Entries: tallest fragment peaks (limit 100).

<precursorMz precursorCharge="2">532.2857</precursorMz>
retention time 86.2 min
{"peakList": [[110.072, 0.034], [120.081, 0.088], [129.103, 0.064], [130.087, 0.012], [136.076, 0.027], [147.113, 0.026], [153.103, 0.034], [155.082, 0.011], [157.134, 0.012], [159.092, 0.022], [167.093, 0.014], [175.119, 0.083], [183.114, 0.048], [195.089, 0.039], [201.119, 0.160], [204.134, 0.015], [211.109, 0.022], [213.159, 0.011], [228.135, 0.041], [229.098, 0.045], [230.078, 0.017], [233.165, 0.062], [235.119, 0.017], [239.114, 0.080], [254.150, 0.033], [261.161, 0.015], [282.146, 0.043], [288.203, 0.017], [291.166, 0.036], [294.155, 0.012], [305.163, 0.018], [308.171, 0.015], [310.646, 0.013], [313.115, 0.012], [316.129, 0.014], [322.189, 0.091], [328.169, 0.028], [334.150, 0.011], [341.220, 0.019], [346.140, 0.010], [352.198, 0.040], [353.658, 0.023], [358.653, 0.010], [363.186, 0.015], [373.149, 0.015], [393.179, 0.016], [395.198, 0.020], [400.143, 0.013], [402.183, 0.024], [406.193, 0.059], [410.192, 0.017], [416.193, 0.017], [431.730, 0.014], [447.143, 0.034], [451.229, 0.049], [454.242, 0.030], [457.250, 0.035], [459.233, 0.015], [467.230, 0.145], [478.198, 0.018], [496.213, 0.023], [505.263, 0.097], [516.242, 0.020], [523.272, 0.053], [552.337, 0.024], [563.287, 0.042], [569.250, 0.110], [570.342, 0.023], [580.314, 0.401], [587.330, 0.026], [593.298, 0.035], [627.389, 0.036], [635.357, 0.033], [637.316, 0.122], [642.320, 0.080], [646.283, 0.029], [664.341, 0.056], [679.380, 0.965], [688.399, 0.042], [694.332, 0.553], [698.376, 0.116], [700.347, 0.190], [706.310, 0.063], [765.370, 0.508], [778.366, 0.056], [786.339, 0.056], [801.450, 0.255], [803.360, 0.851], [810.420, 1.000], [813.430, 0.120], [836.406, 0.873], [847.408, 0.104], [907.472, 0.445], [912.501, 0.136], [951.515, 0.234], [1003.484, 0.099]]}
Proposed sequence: GVPMVIYER (firm, 99%)
Modified residues: none | Matched intensity: 34% | Bonds covered: 6 of 8 | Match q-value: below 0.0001 | Protein: Nuclear factor NF4 (BN1205_043690, B9Q033) | Protein positions: 221-229 | Protein's organism: Toxoplasma gondii | Order taken from the database: G1-V2, Y7-E8
Annotation: [(129.103, "a2+"), (136.076, "immonium Y"), (175.119, "y1+"), (254.150, "b3+"), (282.146, "y4-NH3++"), (328.169, "internal VPM"), (454.242, "y7++"), (467.230, "y3+"), (523.272, "parent-H2O++"), (563.287, "y4-NH3+"), (580.314, "y4+"), (679.380, "y5+"), (810.420, "y6+"), (907.472, "y7+")]

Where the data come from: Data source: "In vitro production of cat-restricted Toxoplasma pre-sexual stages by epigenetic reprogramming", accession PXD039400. The study covers Homo sapiens and Toxoplasma gondii RH. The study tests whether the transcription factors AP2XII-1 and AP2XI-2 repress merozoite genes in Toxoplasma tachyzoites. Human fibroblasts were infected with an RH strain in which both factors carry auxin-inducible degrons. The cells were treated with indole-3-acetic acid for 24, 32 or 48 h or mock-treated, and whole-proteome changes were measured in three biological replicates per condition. Conditions of this sample: strain: RH AP2XII-1 mAID / AP2XI-2 mAID; material: infected human foreskin fibroblast cells; genotype: AP2XII-1 and AP2XI-2 conditional double knockdown (auxin-inducible degron); treatment: indole-3-acetic acid (AP2 depletion); time: 48 h; medium: DMEM with 10% fetal bovine serum. The protein sample was treated with trypsin for digestion. Data acquired on Q Exactive HF.